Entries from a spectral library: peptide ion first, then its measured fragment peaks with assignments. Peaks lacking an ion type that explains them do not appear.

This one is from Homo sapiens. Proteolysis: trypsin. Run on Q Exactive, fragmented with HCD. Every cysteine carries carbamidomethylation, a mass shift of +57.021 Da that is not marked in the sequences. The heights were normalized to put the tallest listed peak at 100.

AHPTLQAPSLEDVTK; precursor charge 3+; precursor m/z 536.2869
129.103	21	y1-H2O
130.085	16	y1-NH3
147.113	14	y1
209.104	27	b2
440.252	17	int PTLQ
444.736	100	y8²⁺
520.283	22	b5
591.296	21	y5
648.344	48	b6
704.383	22	y6
719.384	27	b7
791.417	59	y7
888.473	82	y8
Match confidence: 99%

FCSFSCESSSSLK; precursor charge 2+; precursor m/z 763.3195
120.081	86	Imm-F
129.102	11	y1-H2O
133.043	20	Imm-C(cam)
147.113	9	y1
220.075	10	int CS-CO
248.070	16	int CS
260.198	6	y2
280.111	20	a2
308.106	49	b2
347.231	6	y3
377.127	23	b3-H2O
395.138	21	b3
434.256	10	y4
600.761	18	y11-H2O²⁺
608.323	21	y6
689.783	10	y12²⁺
737.365	12	y7
754.314	7	precursor-H2O²⁺
897.395	33	y8
984.431	57	y9
1131.496	37	y10
1218.530	100	y11
Match confidence: 99%

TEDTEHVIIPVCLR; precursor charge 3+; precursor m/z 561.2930
169.134	7	int PV-CO
175.119	8	y1
197.130	4	int PV
203.103	32	a2
209.139	3	int HV-CO
213.088	3	b2-H2O
231.097	11	b2
237.134	4	int HV
322.679	20	y5²⁺
357.141	14	b6²⁺
366.177	5	int EHV
406.677	7	b7²⁺
431.206	5	y3-NH3
448.232	13	y3
483.183	15	int DTEH
547.303	12	y4
553.833	6	y9²⁺
644.355	100	y5
713.271	15	b6
726.385	12	y12²⁺
757.437	22	y6
812.343	21	b7
870.517	28	y7
925.429	18	b8
969.590	14	y8
Match confidence: 99%